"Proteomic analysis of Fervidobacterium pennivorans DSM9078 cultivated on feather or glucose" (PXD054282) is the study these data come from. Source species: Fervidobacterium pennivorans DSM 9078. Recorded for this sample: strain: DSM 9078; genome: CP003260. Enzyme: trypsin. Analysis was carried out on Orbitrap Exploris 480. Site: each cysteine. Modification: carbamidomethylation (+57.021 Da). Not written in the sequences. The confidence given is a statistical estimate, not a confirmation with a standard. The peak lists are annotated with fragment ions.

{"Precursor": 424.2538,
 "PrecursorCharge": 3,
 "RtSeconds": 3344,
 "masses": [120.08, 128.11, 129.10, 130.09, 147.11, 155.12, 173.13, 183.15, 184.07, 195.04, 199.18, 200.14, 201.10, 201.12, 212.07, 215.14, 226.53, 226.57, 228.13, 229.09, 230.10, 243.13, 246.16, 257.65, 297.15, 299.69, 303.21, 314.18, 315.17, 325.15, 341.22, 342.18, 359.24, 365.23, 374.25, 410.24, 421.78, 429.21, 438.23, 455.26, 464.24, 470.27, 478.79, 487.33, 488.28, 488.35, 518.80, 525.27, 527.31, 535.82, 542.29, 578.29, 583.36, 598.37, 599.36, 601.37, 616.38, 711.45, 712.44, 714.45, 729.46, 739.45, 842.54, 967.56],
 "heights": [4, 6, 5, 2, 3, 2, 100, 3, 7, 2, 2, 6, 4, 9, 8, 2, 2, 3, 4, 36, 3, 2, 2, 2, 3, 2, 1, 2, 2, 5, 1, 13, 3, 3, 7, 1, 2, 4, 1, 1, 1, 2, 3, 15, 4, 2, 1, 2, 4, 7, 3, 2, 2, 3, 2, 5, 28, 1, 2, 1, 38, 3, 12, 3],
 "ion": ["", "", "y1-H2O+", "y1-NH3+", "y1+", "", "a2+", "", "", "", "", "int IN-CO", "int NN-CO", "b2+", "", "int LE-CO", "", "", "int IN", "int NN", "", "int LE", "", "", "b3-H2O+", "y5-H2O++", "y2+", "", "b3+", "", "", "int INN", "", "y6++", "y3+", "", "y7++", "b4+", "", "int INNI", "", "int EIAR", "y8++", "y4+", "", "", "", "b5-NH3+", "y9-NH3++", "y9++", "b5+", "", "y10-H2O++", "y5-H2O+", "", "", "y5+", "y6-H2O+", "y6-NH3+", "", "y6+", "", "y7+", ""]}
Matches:
1. SINNILEIARK [high, 99%]
Mods: none; Formula: C55H99N17O17; Calculated mass: 1269.7405 Da; Precursor mass error: -0.7 ppm; Bonds covered: 9 of 10; Species: Fervidobacterium pennivorans; Observed mass: 1269.740 Da